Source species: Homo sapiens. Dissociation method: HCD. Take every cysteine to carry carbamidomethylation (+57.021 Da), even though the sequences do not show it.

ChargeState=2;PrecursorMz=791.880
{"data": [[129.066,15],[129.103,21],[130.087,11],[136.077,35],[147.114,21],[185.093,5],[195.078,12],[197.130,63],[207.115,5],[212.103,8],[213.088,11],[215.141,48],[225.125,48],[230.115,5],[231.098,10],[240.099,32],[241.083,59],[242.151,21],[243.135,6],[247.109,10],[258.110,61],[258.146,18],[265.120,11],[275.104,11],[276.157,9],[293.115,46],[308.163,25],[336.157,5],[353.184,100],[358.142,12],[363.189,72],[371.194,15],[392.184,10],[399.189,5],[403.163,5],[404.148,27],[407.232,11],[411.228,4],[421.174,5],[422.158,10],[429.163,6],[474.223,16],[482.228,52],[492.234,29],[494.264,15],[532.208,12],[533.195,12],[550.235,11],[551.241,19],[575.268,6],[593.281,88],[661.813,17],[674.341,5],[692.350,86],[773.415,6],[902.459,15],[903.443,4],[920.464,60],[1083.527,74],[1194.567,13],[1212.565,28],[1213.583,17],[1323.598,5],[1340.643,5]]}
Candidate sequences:
  ELQEYEVVTESEK 99%
Molecular formula: C68H107N15O28
Cleavages seen: 10 of 12
Measured neutral mass: 1581.745 Da
Order taken from the database: E1-L2, E6-V7
Peak annotations:
353.184 b3-H2O
593.281 y5
692.350 y6
1083.527 y9
363.189 y3
258.110 QE internal
920.464 y8
482.228 b4-H2O
215.141 a2
225.125 b2-H2O
293.115 EY internal
136.077 Y immonium
240.099 QE-H2O internal
492.234 y4
1212.565 y10
404.148 EYE-H2O internal
242.151 LQ internal
129.103 y1-H2O
147.114 y1
258.146 y2-H2O
661.813 y11-H2O++
474.223 y4-H2O
371.194 b3
902.459 y8-H2O
1194.567 y10-H2O
130.087 y1-NH3
275.104 EY-H2O internal
265.120 EY-CO internal
213.088 TE-H2O internal
231.098 TE internal
422.158 EYE internal
392.184 YEV internal
276.157 y2
773.415 y7-H2O
575.268 y5-H2O
243.135 b2
403.163 QEY-H2O internal
1323.598 y11-NH3
674.341 y6-H2O
421.174 QEY internal
230.115 QE-CO internal
903.443 y8-NH3